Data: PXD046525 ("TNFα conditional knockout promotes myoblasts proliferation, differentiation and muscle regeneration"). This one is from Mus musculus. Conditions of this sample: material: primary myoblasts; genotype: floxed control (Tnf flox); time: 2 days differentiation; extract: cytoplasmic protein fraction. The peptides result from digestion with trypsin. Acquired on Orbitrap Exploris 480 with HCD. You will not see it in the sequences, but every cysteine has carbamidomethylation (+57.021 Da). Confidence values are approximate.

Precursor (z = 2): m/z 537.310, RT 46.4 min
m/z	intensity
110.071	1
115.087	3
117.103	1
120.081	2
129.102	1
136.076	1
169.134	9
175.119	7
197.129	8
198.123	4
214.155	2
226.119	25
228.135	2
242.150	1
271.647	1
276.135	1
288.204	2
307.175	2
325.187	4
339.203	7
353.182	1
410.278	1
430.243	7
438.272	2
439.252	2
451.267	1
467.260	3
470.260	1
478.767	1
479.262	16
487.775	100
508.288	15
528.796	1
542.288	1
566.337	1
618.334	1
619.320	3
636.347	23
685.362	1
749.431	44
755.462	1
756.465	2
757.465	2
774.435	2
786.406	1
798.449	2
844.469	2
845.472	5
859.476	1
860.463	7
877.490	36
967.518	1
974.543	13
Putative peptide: VPQLQGYLR, secure
Molecular formula: C49H80N14O13; Source protein: Large ribosomal subunit protein eL6 (Rpl6, P47911); Location: 272-280; Organism: Mus musculus; Cleavage: one end was not made by the enzyme
Peak identities: 136.08 [imm Y], 169.13 [a(2)], 175.12 [y(1)], 197.13 [b(2)], 198.12 [int PQ-28], 214.16 [int QL-28], 226.12 [int PQ], 242.15 [int QL], 288.20 [y(2)], 307.18 [b(3)-18], 325.19 [b(3)], 339.20 [int PQL], 410.28 [a(4)], 438.27 [b(4)], 439.25 [y(7)(2+)], 451.27 [y(3)], 467.26 [int PQLQ], 479.26 [y(8)-17(2+)], 487.78 [y(8)(2+)], 508.29 [y(4)], 528.80 [p-17(2+)], 619.32 [y(5)-17], 636.35 [y(5)], 749.43 [y(6)], 860.46 [y(7)-17], 877.49 [y(7)], 974.54 [y(8)]